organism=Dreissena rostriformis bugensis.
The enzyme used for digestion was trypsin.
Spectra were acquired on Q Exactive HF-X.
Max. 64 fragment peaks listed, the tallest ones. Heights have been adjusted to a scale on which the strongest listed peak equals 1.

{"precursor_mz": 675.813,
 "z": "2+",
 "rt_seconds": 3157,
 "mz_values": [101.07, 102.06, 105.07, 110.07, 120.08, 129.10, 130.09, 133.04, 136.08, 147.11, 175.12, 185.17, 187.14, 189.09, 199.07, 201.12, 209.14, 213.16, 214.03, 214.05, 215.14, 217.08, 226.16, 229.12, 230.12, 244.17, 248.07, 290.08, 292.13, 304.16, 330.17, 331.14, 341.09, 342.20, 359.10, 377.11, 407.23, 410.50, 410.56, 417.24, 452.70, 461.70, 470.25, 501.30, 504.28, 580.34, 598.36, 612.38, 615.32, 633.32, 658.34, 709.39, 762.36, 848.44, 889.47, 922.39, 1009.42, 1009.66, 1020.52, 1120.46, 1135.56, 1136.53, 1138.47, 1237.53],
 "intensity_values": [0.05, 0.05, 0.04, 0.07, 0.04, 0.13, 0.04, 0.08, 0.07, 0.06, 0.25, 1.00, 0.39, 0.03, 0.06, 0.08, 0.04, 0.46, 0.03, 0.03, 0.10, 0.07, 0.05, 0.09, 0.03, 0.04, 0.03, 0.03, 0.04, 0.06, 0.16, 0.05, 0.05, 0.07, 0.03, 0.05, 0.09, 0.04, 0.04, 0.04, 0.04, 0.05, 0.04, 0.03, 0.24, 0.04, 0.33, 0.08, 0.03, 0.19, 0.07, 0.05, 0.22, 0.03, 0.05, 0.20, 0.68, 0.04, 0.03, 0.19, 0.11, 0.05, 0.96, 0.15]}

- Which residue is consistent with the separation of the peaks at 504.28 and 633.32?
  With a residue mass of 129.04, glutamate (E) matches the gap of 129.04.

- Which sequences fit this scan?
  #1 IVESC[+57.0215]EESLER (99%)

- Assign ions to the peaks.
  185.17 [a2], 1138.47 [y9], 1009.42 [y8], 213.16 [b2], 175.12 [y1], 504.28 [y4], 762.36 [y6], 922.39 [y7], 633.32 [y5], 1120.46 [y9-H2O], 330.17 [int. ESL], 1237.53 [y10], 229.12 [int. VE], 201.12 [int. SL], 133.04 [imm. C(cam)], 217.08 [int. ES], 342.20 [b3], 304.16 [y2], 199.07 [int. ES-H2O], 461.70 [y7²⁺], 377.11 [int. ESC[+57.0215]], 102.06 [imm. E], 417.24 [y3], 452.70 [y7-H2O²⁺], 359.10 [int. ESC[+57.0215]-H2O], 615.32 [y5-H2O], 248.07 [int. SC[+57.0215]], 189.09 [int. ES-CO]

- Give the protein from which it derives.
  NADP-dependent oxidoreductase domain-containing protein (DPMN_009316, A0A9D4MWP2, Dreissena polymorpha), residues 107 to 117 (shared; other genes: 1).

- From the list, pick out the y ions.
  y1, y2, y3, y4, y5, y6, y7, y8, y9 and y10.

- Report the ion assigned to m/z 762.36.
  The identity of the m/z 762.36 peak is y6: the last 6 residues (EESLER), charge 1+.

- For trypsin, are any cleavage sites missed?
  Count: 0.